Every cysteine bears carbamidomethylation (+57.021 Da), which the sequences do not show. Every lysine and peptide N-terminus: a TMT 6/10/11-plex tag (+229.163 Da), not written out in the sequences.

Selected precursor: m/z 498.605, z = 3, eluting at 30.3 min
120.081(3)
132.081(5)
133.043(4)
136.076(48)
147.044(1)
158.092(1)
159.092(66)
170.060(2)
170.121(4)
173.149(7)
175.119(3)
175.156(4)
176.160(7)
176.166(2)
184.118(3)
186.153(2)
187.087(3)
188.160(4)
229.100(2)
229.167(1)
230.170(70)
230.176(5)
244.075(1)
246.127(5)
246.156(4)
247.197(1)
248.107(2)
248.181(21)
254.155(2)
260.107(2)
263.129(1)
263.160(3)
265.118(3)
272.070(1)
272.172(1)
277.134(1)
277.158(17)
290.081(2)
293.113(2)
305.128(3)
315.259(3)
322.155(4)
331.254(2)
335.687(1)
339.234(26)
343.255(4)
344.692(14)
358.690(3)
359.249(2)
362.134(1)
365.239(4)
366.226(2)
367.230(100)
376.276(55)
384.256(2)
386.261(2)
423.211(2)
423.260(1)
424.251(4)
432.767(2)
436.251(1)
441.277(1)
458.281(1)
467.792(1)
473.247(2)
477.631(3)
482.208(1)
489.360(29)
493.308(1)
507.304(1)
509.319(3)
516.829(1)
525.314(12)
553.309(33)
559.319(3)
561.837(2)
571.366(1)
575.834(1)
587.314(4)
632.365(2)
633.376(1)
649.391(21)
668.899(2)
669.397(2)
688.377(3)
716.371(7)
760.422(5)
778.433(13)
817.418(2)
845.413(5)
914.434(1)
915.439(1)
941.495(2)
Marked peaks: 133.043 is immonium C(cam), 136.076 is immonium Y, 159.092 is immonium W, 184.118 is b1++, 230.170 is intact tag, 265.118 is int. YE-CO, 272.070 is int. EC-H2O, 277.158 is b2++, 290.081 is int. EC, 293.113 is int. YE, 339.234 is a1, 358.690 is b3++, 359.249 is y1-NH3, 367.230 is b1, 376.276 is y1, 423.211 is b4++, 489.360 is y2, 525.314 is a2, 553.309 is b2, 632.365 is y3-NH3, 649.391 is y3, 688.377 is a3, 716.371 is b3, 760.422 is y4-H2O, 778.433 is y4, 817.418 is a4, 845.413 is b4, 941.495 is y5
Ranked matches:
- HWYECLK (99%)
Modified residues: only the fixed ones
Chemical formula: C64[13C]8H106N14[15N]2O16S
Calculated monoisotopic mass: 1492.7903 Da
Intensity explained: 74%
Source protein: Rabphilin-3A (Rph3a, P47709)
Taxon: Rattus norvegicus
Neutral mass: 1492.793 Da

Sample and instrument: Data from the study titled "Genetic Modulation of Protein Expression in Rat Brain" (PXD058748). Sample organism: Rattus norvegicus. The sample: material: whole brain. The enzyme used for digestion was trypsin. Spectra were recorded on Orbitrap Fusion using HCD fragmentation.